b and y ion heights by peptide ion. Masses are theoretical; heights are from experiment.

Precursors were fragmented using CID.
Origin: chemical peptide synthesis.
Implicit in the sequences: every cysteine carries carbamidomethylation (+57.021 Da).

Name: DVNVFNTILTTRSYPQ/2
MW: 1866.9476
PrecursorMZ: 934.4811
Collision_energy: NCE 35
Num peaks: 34
329.15 3 b_3
407.19 5 y_3
428.21 5 b_4
494.22 2 y_4
575.28 3 b_5
590.32 1 y_10^2+
647.34 1 y_11^2+
650.33 21 y_5
687.87 2 b_12^2+
689.33 3 b_6
720.88 2 y_12^2+
731.39 2 b_13^2+
751.37 20 y_6
770.41 2 y_13^2+
790.37 6 b_7
812.92 10 b_14^2+
827.43 6 y_14^2+
852.42 30 y_7
861.45 12 b_15^2+
903.46 18 b_8
965.51 52 y_8
1016.54 11 b_9
1078.59 9 y_9
1117.59 7 b_10
1179.64 11 y_10
1218.64 4 b_11
1293.68 9 y_11
1374.74 10 b_12
1440.75 10 y_12
1461.77 7 b_13
1539.82 1 y_13
1624.83 100 b_14
1653.86 1 y_14
1721.89 1 b_15

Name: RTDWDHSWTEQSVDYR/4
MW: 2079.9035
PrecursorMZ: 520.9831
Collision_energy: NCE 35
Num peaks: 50
175.12 2 y_1
187.10 2 b_3^2+
227.11 1 y_3^2+
258.16 3 b_2
271.12 1 b_6^3+
276.64 13 y_4^2+
280.13 1 b_4^2+
300.13 1 b_7^3+
320.16 13 y_5^2+
337.65 1 b_5^2+
338.18 35 y_2
362.16 1 b_8^3+
373.18 5 b_3
384.19 30 y_6^2+
406.18 4 b_6^2+
448.71 2 y_7^2+
449.69 4 b_7^2+
453.21 96 y_3
469.88 3 y_11^3+
481.54 28 b_11^3+
508.22 34 y_12^3+
542.73 8 b_8^2+
543.57 40 b_13^3+
552.28 40 y_4
559.26 3 b_4
570.25 20 y_13^3+
581.92 6 b_14^3+
592.27 1 y_9^2+
593.26 17 b_9^2+
608.59 1 y_14^3+
635.79 3 y_10^2+
636.27 3 b_15^3+
639.31 58 y_5
642.27 5 y_15^3+
657.78 100 b_10^2+
674.29 3 b_5
704.32 1 y_11^2+
721.81 49 b_11^2+
765.32 22 b_12^2+
767.37 14 y_6
811.35 1 b_6
814.86 1 b_13^2+
854.87 1 y_13^2+
872.37 1 b_14^2+
896.41 1 y_7
898.38 1 b_7
912.38 1 y_14^2+
997.46 1 y_8
1084.46 1 b_8
1314.55 1 b_10

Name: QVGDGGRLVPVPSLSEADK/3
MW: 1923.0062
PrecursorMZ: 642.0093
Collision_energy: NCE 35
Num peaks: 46
228.13 3 b_2
262.14 2 y_2
275.13 1 y_5^2+
285.16 1 b_3
331.67 1 y_6^2+
333.18 5 y_3
375.19 3 y_7^2+
392.21 4 b_8^2+
400.18 2 b_4
423.71 68 y_8^2+
441.74 24 b_9^2+
457.20 1 b_5
462.22 3 y_4
473.25 2 y_9^2+
490.27 8 b_10^2+
514.23 6 b_6
521.77 48 y_10^2+
539.80 23 b_11^2+
549.25 9 y_5
571.31 7 y_11^2+
588.33 6 b_12^2+
631.85 13 b_13^2+
662.34 10 y_6
670.33 2 b_7
688.39 5 b_14^2+
705.90 2 y_13^2+
731.90 4 b_15^2+
734.41 5 y_14^2+
749.37 8 y_7
762.92 38 y_15^2+
783.41 7 b_8
796.43 5 b_16^2+
820.44 4 y_16^2+
831.94 6 b_17^2+
846.42 74 y_8
848.95 100 y_17^2+
882.48 12 b_9
889.46 10 b_18^2+
898.48 10 y_18^2+
945.49 2 y_9
979.53 1 b_10
1042.54 52 y_10
1078.60 4 b_11
1141.61 1 y_11
1175.65 1 b_12
1254.69 1 y_12

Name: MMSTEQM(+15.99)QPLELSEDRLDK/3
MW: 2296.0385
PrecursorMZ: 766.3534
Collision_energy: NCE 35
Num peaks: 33
262.14 1 y_2
263.09 3 b_2
266.17 1 y_4^2+
350.12 2 b_3
375.22 1 y_3
388.20 1 y_6^2+
451.17 1 b_4
488.26 2 y_8^2+
531.32 3 y_4
552.78 3 y_9^2+
580.21 2 b_5
609.32 1 y_10^2+
646.35 2 y_5
708.27 2 b_6
721.88 6 y_12^2+
775.39 1 y_6
795.40 11 y_13^2+
859.42 16 y_14^2+
862.43 2 y_7
923.95 15 y_15^2+
961.92 1 b_16^2+
974.47 27 y_16^2+
975.51 3 y_8
983.36 1 b_8
1018.46 100 b_17^2+
1080.42 1 b_9
1104.55 1 y_9
1193.50 1 b_10
1217.64 1 y_10
1314.69 1 y_11
1322.54 1 b_11
1435.63 1 b_12
1766.73 1 b_15

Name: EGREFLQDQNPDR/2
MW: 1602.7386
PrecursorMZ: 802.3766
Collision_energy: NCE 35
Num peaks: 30
290.15 1 y_2
343.17 3 b_3
366.69 1 b_6^2+
387.20 7 y_3
430.72 1 b_7^2+
472.22 4 b_4
493.24 1 y_8^2+
501.24 3 y_4
552.26 1 b_9^2+
609.28 1 b_10^2+
619.28 1 b_5
629.30 66 y_5
631.29 1 y_10^2+
657.81 3 b_11^2+
709.34 10 y_11^2+
715.32 3 b_12^2+
732.37 4 b_6
737.86 79 y_12^2+
744.33 8 y_6
860.43 6 b_7
872.39 5 y_7
975.45 100 b_8
985.47 5 y_8
1103.51 6 b_9
1132.54 8 y_9
1217.55 11 b_10
1261.58 6 y_10
1314.61 1 b_11
1429.63 33 b_12
1474.70 1 y_12

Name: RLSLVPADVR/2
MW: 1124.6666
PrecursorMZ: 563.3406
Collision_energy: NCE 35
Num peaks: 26
175.12 5 y_1
270.19 1 b_2
274.19 84 y_2
279.16 1 y_5^2+
285.19 1 b_5^2+
333.72 1 b_6^2+
357.22 1 b_3
369.24 1 b_7^2+
385.23 1 y_7^2+
389.21 1 y_3
426.75 1 b_8^2+
428.75 1 y_8^2+
460.25 1 y_4
470.31 1 b_4
476.28 1 b_9^2+
485.29 1 y_9^2+
557.30 1 y_5
569.38 3 b_5
656.37 1 y_6
666.43 1 b_6
737.47 1 b_7
769.46 1 y_7
852.49 100 b_8
856.49 1 y_8
951.56 2 b_9
969.57 2 y_9

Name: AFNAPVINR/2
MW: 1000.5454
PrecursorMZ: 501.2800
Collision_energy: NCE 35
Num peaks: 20
175.12 1 y_1
219.11 9 b_2
251.16 1 y_4^2+
289.16 6 y_2
299.69 5 y_5^2+
333.16 17 b_3
335.21 1 y_6^2+
392.23 10 y_7^2+
402.25 4 y_3
404.19 53 b_4
465.76 3 y_8^2+
501.25 1 b_5
501.31 1 y_4
598.37 100 y_5
600.31 2 b_6
669.40 16 y_6
713.40 3 b_7
783.45 29 y_7
827.44 1 b_8
930.52 1 y_8

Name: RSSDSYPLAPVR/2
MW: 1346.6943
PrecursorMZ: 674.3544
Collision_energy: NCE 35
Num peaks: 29
244.14 1 b_2
274.19 1 y_2
331.17 2 b_3
348.65 2 b_6^2+
371.24 3 y_3
397.18 1 b_7^2+
408.24 1 y_7^2+
442.28 5 y_4
446.20 63 b_4
453.72 1 b_8^2+
489.24 1 b_9^2+
509.27 1 y_9^2+
533.23 4 b_5
537.76 2 b_10^2+
555.36 3 y_5
587.30 1 b_11^2+
596.30 1 y_11^2+
652.41 11 y_6
696.29 6 b_6
793.35 1 b_7
815.48 11 y_7
902.51 100 y_8
906.43 8 b_8
977.47 24 b_9
1017.54 2 y_9
1074.52 1 b_10
1104.57 3 y_10
1173.59 13 b_11
1191.60 10 y_11

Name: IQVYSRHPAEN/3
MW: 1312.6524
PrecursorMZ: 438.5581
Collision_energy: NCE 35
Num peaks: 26
133.06 2 y_1
242.15 12 b_2
262.10 1 y_2
284.13 1 y_5^2+
333.14 1 y_3
341.22 2 b_3
362.18 1 y_6^2+
374.21 1 b_6^2+
405.70 1 y_7^2+
430.19 3 y_4
442.74 1 b_7^2+
487.23 8 y_8^2+
491.27 1 b_8^2+
504.28 1 b_4
526.79 14 b_9^2+
536.76 100 y_9^2+
567.25 1 y_5
591.31 38 b_10^2+
591.31 38 b_5
600.79 18 y_10^2+
723.35 1 y_6
747.41 1 b_6
810.39 1 y_7
884.47 1 b_7
973.45 1 y_8
1052.56 1 b_9

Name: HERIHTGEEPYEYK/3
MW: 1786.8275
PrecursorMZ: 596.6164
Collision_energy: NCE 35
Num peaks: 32
212.11 1 b_3^2+
267.11 3 b_2
310.18 43 y_2
337.18 10 b_5^2+
350.17 1 y_5^2+
387.70 4 b_6^2+
416.21 5 b_7^2+
423.21 3 b_3
439.22 2 y_3
479.21 1 y_7^2+
480.74 9 b_8^2+
536.29 15 b_4
545.26 30 b_9^2+
558.25 4 y_9^2+
626.78 2 y_10^2+
673.35 14 b_5
675.32 14 b_11^2+
699.33 22 y_5
739.84 100 b_12^2+
761.37 10 y_12^2+
774.40 2 b_6
821.37 48 b_13^2+
825.89 18 y_13^2+
828.38 4 y_6
831.42 3 b_7
957.42 2 y_7
960.46 2 b_8
1014.44 8 y_8
1089.51 6 b_9
1115.49 4 y_9
1252.55 1 y_10
1349.62 1 b_11